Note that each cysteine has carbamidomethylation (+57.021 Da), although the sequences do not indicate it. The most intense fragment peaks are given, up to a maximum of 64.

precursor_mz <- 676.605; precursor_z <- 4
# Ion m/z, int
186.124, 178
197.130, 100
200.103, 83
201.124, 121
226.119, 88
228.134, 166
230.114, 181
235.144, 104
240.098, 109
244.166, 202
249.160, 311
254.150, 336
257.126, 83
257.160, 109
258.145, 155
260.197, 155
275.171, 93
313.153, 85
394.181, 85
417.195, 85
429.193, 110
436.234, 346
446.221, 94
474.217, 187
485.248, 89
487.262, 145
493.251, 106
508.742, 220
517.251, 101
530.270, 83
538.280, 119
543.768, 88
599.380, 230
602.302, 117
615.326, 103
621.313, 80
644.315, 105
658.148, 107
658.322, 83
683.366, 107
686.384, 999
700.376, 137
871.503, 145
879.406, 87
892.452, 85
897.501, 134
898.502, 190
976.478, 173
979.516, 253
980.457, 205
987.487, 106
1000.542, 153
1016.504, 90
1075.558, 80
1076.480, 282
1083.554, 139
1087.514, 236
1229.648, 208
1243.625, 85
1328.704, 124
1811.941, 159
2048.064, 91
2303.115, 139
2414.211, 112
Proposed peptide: ATVQGAQHVFQHAVTQEGKPVTNQK, 90%
PTMs: none
Calculated mass: 2702.3889 Da
Share of listed intensity explained: 36%
Cleavages seen: 9 of 24
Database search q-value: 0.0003
From protein: Bleomycin hydrolase (BLMH, A0A8C0Q1A1)
Order not fixed by the main ion series: A1-Q7, H8-V9, F10-H12, T15-Q16, G18-K19, P20-N23, Q24-K25
Marked peaks: 244.166: a3; 254.150: b3-18; 257.126: internal QGA; 257.160: y2-18; 258.145: y2-17; 275.171: y2; 394.181: internal GAQH; 615.326: y11^2+; 644.315: b12-17^2+; 683.366: y18^3+; 686.384: y6; 700.376: y13^2+; 871.503: y8; 892.452: b9; 1000.542: y9; 1229.648: y11; 1328.704: y12; 1811.941: y16; 2048.064: y18; 2414.211: y22-18

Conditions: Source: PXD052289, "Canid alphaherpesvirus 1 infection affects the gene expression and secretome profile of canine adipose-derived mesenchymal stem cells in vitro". In terms of species, the sample is from Canis lupus familiaris. The study asks how infection with canid alphaherpesvirus 1 changes canine adipose-derived mesenchymal stem cells. Cells from six donor dogs were left uninfected or infected, and the proteins they secreted into serum-free medium over 48 hours were profiled by label-free LC-MS/MS. Conditions of this sample: material: secretome (conditioned medium) of adipose-derived mesenchymal stem cells; medium: DMEM low glucose. The proteins were cleaved with trypsin. Recorded on Q Exactive Plus.